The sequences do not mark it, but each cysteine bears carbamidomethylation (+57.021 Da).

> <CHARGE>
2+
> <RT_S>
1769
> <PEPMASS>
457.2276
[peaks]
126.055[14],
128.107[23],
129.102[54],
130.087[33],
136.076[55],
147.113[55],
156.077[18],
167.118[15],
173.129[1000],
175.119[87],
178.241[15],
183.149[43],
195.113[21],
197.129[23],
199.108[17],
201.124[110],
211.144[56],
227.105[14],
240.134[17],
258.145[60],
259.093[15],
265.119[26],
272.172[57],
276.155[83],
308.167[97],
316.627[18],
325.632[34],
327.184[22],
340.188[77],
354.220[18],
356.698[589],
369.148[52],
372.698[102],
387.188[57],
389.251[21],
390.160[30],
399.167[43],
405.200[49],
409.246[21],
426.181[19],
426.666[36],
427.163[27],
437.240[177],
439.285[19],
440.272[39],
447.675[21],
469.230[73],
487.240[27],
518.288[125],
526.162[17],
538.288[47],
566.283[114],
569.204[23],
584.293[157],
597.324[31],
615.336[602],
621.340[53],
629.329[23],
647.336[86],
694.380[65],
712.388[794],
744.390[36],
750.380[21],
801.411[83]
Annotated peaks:
136.076	Imm-Y
175.119	y1
265.119	a2
621.340	y5
750.380	y6
Ranking:
  YETTMLR | 0.90
Mods: none
Monoisotopic mass: 912.4375 Da
Precursor mass error: +3.4 ppm
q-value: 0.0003
From protein: Glycosyltransferase subfamily 4-like N-terminal domain-containing protein (Moth_0664, Q2RKP9)
Position in protein: 427-433
Neutral mass: 912.441 Da
Residues whose order the peaks leave open: T3-L6

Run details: The biological material was derived from Moorella thermoacetica ATCC 39073. Sample details: strain: ATCC 39073. The peptides come from proteins digested with trypsin. Instrument and fragmentation method: Orbitrap Fusion Lumos, HCD.